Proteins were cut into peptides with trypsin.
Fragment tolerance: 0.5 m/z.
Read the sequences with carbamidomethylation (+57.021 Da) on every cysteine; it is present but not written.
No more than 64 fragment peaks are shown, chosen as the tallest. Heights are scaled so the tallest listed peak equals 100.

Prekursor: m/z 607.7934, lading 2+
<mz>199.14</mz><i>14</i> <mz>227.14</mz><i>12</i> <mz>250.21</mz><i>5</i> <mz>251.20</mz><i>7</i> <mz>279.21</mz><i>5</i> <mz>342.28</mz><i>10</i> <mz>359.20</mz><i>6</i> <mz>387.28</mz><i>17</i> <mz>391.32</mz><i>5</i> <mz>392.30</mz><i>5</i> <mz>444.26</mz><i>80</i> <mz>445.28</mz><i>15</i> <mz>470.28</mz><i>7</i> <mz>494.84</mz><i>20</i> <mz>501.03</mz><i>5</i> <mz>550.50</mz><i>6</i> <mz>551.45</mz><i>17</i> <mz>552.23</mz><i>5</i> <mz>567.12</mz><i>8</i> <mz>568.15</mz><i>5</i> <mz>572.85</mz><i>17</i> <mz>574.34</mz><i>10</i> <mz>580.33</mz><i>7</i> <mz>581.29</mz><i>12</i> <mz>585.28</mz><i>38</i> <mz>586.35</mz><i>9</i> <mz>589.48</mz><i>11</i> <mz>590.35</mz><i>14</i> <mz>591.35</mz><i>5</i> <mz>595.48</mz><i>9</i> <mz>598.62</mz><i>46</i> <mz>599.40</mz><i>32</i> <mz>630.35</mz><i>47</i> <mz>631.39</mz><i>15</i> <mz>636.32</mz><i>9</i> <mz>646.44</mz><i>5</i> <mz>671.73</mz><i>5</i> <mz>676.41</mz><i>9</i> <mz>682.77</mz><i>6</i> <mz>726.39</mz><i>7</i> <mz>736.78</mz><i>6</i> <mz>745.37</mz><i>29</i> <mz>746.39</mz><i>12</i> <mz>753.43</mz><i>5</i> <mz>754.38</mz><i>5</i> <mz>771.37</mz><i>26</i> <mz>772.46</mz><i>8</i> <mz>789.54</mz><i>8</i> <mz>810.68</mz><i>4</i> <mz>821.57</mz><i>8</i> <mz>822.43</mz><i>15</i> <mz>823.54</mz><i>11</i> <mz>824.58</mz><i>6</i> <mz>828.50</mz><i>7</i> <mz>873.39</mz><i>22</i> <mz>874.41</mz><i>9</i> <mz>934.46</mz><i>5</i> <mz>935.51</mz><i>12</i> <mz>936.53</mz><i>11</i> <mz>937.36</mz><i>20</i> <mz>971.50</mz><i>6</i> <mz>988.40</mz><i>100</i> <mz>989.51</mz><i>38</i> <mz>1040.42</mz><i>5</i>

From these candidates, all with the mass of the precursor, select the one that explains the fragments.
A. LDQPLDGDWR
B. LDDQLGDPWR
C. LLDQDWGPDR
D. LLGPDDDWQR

The answer is C. b and y ions matched: 4 for A, 5 for B, 15 for C and 6 for D.

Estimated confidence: almost certain
Peak annotations: y3 387.28, y4 444.26, y5 630.35, y6 745.37, y7 873.39, y8 988.40, y8²⁺ 494.84, y9²⁺ 551.45, b2 227.14, b3 342.28, b4 470.28, b5 585.28, b6 771.37, b7 828.50, b9 1040.42, b6-H2O 753.43, a2 199.14, parent-H2O²⁺ 598.62, y4 isotope 445.28, b5 isotope 586.35, y5 isotope 631.39, y6 isotope 746.39, b6 isotope 772.46, y7 isotope 874.41, y8 isotope 989.51